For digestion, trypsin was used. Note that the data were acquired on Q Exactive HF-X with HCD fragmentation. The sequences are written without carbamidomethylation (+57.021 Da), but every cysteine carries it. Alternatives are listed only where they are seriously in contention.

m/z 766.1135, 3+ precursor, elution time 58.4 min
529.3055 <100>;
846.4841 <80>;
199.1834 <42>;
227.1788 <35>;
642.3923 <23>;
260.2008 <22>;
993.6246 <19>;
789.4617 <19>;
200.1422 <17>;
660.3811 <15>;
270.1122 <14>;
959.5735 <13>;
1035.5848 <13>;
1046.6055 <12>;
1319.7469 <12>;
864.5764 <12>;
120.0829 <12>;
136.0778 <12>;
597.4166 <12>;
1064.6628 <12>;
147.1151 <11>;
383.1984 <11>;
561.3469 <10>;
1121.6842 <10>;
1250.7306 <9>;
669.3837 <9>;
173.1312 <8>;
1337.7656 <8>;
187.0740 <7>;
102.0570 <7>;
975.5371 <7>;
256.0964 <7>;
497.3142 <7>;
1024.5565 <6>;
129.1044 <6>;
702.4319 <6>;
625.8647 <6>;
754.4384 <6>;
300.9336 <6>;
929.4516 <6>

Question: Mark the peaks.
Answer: y_1 +K (147.1151), y_2 +L (260.2008), y_5 +PGD (529.3055), y_6 +L (642.3923), y_7 +F (789.4617), y_8 +G (846.4841), y_9 +L (959.5735), y_10 +S (1046.6055), y_20^2+ (1035.5848), b_2 +IL (227.1788), b_5 +LTR (597.4166), b_8 +PAV (864.5764), b_9 +E (993.6246), b_9^2+ (497.3142), b_10 +A (1064.6628), b_11 +G (1121.6842), b_11^2+ (561.3469), b_12 +E (1250.7306), b_12^2+ (625.8647), b_13 +S (1337.7656), b_13^2+ (669.3837), b_15^2+ +LG (754.4384), y_1-H2O (129.1044), b_13-H2O (1319.7469), b_13-H2O^2+ (660.3811), a_2 (199.1834), GE internal (187.0740), PGD internal (270.1122), LPGD internal (383.1984), Imm-E (102.0570), Imm-F (120.0829)

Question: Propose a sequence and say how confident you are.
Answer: ILLTRPAVEAGESLGFLPGDLK
Certainty: 95%

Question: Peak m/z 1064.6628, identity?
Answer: m/z 1064.6628 corresponds to b_10, i.e. the first 10 residues (ILLTRPAVEA), charge 1+.

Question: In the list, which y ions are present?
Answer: y1, y2, y5, y6, y7, y8, y9, y10 and y20.

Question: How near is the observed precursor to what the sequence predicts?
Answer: A theoretical m/z of 766.1019 puts the error at +15.2 ppm.